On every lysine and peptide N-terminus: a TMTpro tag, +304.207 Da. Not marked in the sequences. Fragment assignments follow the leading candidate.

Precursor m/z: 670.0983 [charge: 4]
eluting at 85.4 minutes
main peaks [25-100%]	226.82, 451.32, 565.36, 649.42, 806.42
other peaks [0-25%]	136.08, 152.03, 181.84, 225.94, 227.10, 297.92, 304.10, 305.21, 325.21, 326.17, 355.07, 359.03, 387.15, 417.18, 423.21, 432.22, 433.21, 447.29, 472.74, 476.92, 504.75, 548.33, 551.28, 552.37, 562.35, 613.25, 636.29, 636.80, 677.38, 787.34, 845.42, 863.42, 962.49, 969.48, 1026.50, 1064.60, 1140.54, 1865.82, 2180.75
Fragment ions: y3 at 649.42, b5 at 806.42, y1 at 451.32, b4 at 677.38, immonium Y at 136.08, y2 at 552.37, b3 at 548.33, y3++ at 325.21, int(LDP) at 326.17, b7 at 1026.50, b2 at 447.29, b8 at 1140.54, intact tag at 305.21, b6 at 969.48, int(IDMG) at 417.18, int(DMG) at 304.10
Likeliest peptide: AATEEYGNMIDMGILDPTK (confident, 99%)
Modified residues: only the fixed ones
Formula: C104[13C]14H191N23[15N]4O38S2
Calculated mass: 2676.3636 Da
Precursor error: +0.2 ppm
Cleavages seen: 10 of 18
Observed mass: 2676.364 Da
Specificity: one end was not made by the enzyme

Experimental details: Protease used: trypsin. The mass spectrometer used for acquisition was Orbitrap Fusion Lumos.